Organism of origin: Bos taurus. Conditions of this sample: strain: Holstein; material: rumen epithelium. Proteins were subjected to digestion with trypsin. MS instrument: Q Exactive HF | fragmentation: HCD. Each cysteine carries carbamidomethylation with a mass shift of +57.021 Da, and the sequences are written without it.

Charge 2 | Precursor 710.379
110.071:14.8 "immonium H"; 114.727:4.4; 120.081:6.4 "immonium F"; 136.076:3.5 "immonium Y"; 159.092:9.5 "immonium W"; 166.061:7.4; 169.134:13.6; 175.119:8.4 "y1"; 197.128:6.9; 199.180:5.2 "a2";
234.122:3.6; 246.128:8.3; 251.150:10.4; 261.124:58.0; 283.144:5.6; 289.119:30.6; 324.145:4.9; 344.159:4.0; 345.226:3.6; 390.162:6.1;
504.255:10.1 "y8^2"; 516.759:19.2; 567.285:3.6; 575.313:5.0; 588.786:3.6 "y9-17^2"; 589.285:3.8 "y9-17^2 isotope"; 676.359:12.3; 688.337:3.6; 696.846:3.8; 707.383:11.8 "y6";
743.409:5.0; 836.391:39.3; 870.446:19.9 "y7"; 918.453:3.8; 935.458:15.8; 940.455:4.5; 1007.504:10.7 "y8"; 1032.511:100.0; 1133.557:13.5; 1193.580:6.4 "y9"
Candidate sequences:
- LIWHYGFQSLR: confident
Modified residues: none | Formula: C69H98N18O15 | Calculated monoisotopic mass: 1418.7459 Da | Share of listed intensity explained: 22% | Bonds covered: 5 of 10 | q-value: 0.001 | Measured neutral mass: 1418.743 Da | Order not shown by the fragments: G6-L10